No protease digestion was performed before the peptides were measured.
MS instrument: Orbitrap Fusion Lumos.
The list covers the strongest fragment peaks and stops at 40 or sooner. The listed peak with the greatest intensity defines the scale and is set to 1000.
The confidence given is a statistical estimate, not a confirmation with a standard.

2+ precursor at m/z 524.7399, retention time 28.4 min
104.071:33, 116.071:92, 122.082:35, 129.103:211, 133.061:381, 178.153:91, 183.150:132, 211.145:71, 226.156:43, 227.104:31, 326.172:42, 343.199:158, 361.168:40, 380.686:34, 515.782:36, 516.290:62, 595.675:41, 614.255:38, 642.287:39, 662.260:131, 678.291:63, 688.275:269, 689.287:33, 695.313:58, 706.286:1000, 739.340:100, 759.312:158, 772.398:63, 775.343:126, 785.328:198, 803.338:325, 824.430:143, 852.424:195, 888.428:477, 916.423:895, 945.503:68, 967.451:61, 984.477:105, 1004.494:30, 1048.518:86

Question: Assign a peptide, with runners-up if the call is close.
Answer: M[+15.9949]EDRGTPIN (confident)

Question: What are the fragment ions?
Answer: {"706.286": "b(6)", "916.423": "b(8)", "888.428": "a(8)", "133.061": "y(1)", "803.338": "b(7)", "688.275": "b(6)-H2O", "785.328": "b(7)-H2O", "852.424": "b(8)-CH4SO", "343.199": "y(3)", "183.150": "int. PI-CO", "775.343": "a(7)", "739.340": "b(7)-CH4SO", "211.145": "int. PI", "678.291": "a(6)", "772.398": "y(7)", "326.172": "y(3)-NH3", "642.287": "b(6)-CH4SO"}

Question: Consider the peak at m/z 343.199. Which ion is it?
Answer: Ion: y(3). m/z: 343.199. Corresponds to the last 3 residues (PIN), charge 1+.

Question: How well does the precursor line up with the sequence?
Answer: We calculate m/z 524.7400, so the error is -0.2 ppm.

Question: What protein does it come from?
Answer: AT-rich interactive domain-containing protein 4B (ARID4B, Q4LE39), residues 320 to 328; it is shared, with other genes numbering 1.

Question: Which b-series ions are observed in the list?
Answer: b6, b7 and b8.